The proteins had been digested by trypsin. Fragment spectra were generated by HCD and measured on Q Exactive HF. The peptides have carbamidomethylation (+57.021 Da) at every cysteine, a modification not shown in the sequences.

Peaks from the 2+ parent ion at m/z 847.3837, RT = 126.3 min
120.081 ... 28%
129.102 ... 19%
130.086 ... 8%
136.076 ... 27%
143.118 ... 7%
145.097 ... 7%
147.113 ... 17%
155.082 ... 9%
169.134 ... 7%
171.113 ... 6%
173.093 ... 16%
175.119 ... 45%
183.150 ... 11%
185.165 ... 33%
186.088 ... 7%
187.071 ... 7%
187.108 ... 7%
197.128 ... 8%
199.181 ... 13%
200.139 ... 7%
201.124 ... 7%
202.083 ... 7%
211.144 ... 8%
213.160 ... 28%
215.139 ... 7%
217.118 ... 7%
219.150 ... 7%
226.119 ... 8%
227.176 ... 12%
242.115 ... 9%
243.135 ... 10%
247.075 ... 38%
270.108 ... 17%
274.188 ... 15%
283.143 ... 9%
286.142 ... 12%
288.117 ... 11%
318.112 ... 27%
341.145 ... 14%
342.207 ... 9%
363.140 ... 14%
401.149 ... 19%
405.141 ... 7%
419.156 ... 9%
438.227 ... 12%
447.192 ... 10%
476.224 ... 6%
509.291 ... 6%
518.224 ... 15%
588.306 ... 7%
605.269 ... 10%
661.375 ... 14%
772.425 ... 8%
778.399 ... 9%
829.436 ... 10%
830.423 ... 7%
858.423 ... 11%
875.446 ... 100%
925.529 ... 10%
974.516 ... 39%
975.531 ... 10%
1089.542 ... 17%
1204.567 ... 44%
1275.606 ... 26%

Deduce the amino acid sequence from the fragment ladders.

The precursor appears at m/z 847.3837 with charge 2+; its neutral mass is 1692.753 Da.

From the C-terminus, the y series, with water plus one proton (19.018) as its origin:
y1 175.119: +156.101 = R
y2 274.188: +99.069 = V
y(n) 778.399: +504.211 = an open gap
y(n) 875.446: +97.047 = P
y(n) 974.516: +99.070 = V
y(n) 1089.542: +115.026 = D
y(n) 1204.567: +115.025 = a gap consistent with D
y(n) 1275.606: +71.039 = A
Remainder from the last y ion to MH+: 418.15 = an open gap

The b series goes from the N-terminus, and its starting value is a proton (1.007):
b2 247.075: +246.068 = maybe D + M; order not shown
b3 318.112: +71.037 = A
b4 419.156: +101.044 = T

These singly charged ions give only part of the sequence: (246.068 Da)ATA(115.025 Da)DVP(504.211 Da)VR.

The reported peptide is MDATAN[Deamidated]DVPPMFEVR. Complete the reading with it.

Gap 246.068 -> MD (246.067)
Gap 115.025 -> N[Deamidated] (115.027)
Gap 504.211 -> PMFE (504.204)
The whole peptide comes to 1692.749 Da, against 1692.753 measured.

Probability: 99%
Peak labels:
120.081,imm F
145.097,int AT-CO
155.082,int AT-H2O
169.134,int VP-CO
173.093,int AT
175.119,y1
187.071,int DA
197.128,int VP
247.075,b2
270.108,int DAT-H2O
274.188,y2
288.117,int DAT
318.112,b3
401.149,b4-H2O
419.156,b4
438.227,y7^2+
778.399,y6
858.423,y7-NH3
875.446,y7
974.516,y8
1089.542,y9
1204.567,y10
1275.606,y11